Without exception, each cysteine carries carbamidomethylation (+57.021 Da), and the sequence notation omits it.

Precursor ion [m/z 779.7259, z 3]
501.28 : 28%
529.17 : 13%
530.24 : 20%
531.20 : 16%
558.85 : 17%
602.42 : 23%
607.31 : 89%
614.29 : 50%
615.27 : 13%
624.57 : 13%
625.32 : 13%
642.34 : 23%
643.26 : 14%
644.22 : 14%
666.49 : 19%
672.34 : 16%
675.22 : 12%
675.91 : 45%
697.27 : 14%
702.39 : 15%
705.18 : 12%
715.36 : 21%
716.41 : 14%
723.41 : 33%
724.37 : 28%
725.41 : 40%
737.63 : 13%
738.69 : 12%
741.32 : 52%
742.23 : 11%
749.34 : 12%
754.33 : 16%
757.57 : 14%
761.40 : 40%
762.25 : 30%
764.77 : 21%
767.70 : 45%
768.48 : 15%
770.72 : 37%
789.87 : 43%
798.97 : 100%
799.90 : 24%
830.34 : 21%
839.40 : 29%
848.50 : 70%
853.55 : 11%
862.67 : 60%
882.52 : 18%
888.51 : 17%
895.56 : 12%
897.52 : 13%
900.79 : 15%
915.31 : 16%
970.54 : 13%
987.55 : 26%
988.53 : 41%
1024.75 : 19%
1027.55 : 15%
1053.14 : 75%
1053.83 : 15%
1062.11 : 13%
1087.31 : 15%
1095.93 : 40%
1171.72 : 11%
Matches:
1. TLNAEIVFVM[+15.9949]SQGTDTPEQLK (firm)
Theoretical neutral mass: 2336.1570 Da
Explained intensity: 48%
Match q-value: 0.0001
Species: Escherichia coli
Neutral mass: 2336.156 Da
Residues the ladder does not order: T1-L2, N3-E5, M10-Q12, G13-T14, P17-L20
Peak identities:
* 501.28 = a5
* 529.17 = b5
* 558.85 = y10++ or b10-H2O++
* 602.42 = y11++ or b11-H2O++
* 614.29 = y5
* 615.27 = y5 isotope
* 642.34 = b6
* 675.91 = y12++
* 715.36 = y6
* 723.41 = b7-H2O
* 725.41 = y13++
* 741.32 = b7
* 742.23 = b7 isotope
* 754.33 = b14++
* 798.97 = y14++
* 830.34 = y7
* 848.50 = y15++
* 853.55 = b16-H2O++
* 862.67 = b16++
* 888.51 = b8
* 970.54 = b9-NH3 or y9-H2O
* 987.55 = b9
* 988.53 = y9
* 1062.11 = y19++
* 1095.93 = b20++

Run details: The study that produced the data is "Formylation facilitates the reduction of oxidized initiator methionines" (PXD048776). The biological material was derived from Escherichia coli. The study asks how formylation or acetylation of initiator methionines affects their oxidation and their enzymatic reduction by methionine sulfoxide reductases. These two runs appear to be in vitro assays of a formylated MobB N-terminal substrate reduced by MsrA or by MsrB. Sample details: method: C18 nanoLC, Orbitrap Fusion Lumos, positive mode, DDA CID. Peptides were generated by digestion with trypsin. Fragmentation used: CID. Expect fragment mass errors of up to 0.5 m/z.